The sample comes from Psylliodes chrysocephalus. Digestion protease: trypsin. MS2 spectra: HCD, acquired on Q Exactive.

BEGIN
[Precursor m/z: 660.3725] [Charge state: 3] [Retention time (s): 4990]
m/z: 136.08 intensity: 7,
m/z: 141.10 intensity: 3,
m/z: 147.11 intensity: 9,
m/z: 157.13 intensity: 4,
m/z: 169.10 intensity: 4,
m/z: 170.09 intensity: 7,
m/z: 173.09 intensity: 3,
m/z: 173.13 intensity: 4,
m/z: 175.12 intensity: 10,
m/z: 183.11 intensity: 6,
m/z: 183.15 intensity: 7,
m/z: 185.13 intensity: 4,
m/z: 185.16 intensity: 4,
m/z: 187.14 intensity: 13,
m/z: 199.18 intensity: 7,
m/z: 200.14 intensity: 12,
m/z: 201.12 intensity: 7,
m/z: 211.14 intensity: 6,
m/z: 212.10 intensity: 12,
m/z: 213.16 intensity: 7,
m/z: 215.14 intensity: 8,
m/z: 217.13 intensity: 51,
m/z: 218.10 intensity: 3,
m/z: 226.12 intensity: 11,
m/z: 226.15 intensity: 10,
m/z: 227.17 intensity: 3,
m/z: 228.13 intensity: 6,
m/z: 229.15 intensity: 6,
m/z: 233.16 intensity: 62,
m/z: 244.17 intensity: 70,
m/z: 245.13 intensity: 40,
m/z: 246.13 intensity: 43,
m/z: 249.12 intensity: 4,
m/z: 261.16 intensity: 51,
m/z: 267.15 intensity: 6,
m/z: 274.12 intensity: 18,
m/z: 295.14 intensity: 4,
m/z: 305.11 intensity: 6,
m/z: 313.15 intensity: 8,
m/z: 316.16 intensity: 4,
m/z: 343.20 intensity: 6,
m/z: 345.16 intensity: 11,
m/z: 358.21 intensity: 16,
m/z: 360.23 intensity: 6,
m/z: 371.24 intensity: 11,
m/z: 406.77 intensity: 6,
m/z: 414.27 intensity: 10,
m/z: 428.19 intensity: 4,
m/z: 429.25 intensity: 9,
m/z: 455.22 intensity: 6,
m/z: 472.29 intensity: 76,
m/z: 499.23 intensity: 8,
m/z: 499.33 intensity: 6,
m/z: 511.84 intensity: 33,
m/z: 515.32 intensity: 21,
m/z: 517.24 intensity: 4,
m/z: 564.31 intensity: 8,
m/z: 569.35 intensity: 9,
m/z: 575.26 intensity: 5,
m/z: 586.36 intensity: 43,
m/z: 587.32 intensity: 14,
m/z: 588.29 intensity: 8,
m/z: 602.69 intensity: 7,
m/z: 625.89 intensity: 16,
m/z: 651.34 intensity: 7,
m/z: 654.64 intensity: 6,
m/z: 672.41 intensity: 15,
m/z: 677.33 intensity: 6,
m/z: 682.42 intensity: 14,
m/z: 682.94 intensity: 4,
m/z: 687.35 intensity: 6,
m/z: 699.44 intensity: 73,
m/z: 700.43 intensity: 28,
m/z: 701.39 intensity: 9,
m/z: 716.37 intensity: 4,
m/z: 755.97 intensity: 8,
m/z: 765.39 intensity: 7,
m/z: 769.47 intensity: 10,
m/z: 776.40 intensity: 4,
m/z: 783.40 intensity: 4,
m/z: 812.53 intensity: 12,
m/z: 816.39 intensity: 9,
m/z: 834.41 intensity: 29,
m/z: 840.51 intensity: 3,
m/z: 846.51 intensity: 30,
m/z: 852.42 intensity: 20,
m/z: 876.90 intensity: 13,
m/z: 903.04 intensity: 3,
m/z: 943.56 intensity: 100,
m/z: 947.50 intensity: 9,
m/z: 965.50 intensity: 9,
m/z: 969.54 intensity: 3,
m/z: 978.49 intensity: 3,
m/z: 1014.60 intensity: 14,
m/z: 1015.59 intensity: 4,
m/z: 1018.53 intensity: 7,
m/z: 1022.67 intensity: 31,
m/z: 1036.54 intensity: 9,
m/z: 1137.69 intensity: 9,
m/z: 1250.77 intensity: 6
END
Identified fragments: 147.11 (y1 +K), 244.17 (y2 +P), 414.27 (y4 +GL), 515.32 (y5 +T), 586.36 (y6 +A), 699.44 (y7 +L), 846.51 (y8 +F), 943.56 (y9 +P), 472.29 (y9++), 1014.60 (y10 +A), 261.16 (b2 +FL), 360.23 (b3 +V), 564.31 (b5 +GF), 651.34 (b6 +S), 765.39 (b8 +GG), 852.42 (b9 +S), 965.50 (b10 +L), 1036.54 (b11 +A), 226.15 (y2-H2O), 682.42 (y7-NH3), 834.41 (b9-H2O), 947.50 (b10-H2O), 1018.53 (b11-H2O), 233.16 (a2), 141.10 (internal AP-CO), 157.13 (internal LA-CO), 169.10 (internal AP), 173.09 (internal AT), 173.13 (internal SL-CO), 183.11 (internal SL-H2O), 183.15 (internal LP-CO), 185.13 (internal LA), 185.16 (internal LV-CO), 201.12 (internal SL), 211.14 (internal LP), 213.16 (internal LV), 217.13 (internal PF-CO), 245.13 (internal PF), 316.16 (internal APF), 343.20 (internal LATG), 358.21 (internal PFL), 429.25 (internal LAPF)
Match: FLVGFSGGSLAPFLATGLPK - 99%
Monoisotopic mass: 1978.0928 Da; Intensity explained: 62%; Bond coverage: 15 of 19; From protein: 6-phosphogluconolactonase (PSYICH_LOCUS2358, A0A9P0G4B4); Organism: Psylliodes chrysocephalus; Observed mass: 1978.096 Da; Residues the ladder does not order: F1-L2, G4-F5, G17-L18